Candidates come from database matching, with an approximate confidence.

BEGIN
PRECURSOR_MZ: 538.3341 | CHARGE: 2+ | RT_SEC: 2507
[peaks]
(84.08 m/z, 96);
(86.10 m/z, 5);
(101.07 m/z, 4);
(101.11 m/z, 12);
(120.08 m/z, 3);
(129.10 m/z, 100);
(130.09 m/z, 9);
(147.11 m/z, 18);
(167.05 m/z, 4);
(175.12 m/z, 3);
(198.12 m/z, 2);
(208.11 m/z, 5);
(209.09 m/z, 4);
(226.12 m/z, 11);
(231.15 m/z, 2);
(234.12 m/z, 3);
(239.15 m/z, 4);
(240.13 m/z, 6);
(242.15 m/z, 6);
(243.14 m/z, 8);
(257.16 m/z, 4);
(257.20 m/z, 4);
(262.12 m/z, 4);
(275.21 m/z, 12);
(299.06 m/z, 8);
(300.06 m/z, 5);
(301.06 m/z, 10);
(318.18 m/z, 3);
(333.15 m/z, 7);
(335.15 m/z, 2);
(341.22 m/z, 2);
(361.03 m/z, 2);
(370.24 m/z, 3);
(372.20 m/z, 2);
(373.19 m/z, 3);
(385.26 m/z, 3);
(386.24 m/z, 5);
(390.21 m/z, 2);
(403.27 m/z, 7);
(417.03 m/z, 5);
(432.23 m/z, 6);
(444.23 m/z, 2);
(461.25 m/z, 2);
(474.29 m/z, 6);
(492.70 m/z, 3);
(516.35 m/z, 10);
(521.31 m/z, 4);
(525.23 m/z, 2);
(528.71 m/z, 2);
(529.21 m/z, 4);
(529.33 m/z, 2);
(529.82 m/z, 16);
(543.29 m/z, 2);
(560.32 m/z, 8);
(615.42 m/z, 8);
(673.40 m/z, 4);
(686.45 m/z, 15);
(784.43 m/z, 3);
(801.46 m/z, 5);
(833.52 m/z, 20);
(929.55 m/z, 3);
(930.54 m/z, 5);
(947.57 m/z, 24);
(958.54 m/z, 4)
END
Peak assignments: 147.11 y1 | 275.21 y2 | 403.27 y3 | 516.35 y4 | 615.42 y5 | 686.45 y6 | 833.52 y7 | 947.57 y8 | 474.29 y8++ | 243.14 b2 | 390.21 b3 | 461.25 b4 | 560.32 b5 | 673.40 b6 | 801.46 b7 | 929.55 b8 | 129.10 y1-H2O | 130.09 y1-NH3 | 257.20 y2-H2O | 385.26 y3-H2O | 386.24 y3-NH3 | 930.54 y8-NH3 | 226.12 b2-NH3 | 372.20 b3-H2O | 373.19 b3-NH3 | 444.23 b4-NH3 | 543.29 b5-NH3 | 784.43 b7-NH3 | 101.11 a1 | 529.33 p-H2O++ | 529.82 p-NH3++ | 234.12 internal NF-CO | 242.15 internal LQ | 257.16 internal QK | 262.12 internal NF | 318.18 internal FAV | 333.15 internal NFA | 341.22 internal VLQ | 370.24 internal LQK | 432.23 internal NFAV | 84.08 Imm-K-NH3 | 86.10 Imm-L/I | 101.07 Imm-Q | 120.08 Imm-F
Sequences that fit:
1) KNFAVLQKK - high, 99%
PTMs: none; Theoretical neutral mass: 1074.6550 Da; Precursor mass error: -1.2 ppm; Matched intensity: 86%; Bonds covered: 8 of 8; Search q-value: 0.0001; Residues the ladder does not order: none

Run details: Species in the dataset: Homo sapiens and Mus musculus. Digestion protease: trypsin. Acquisition was done on Q Exactive.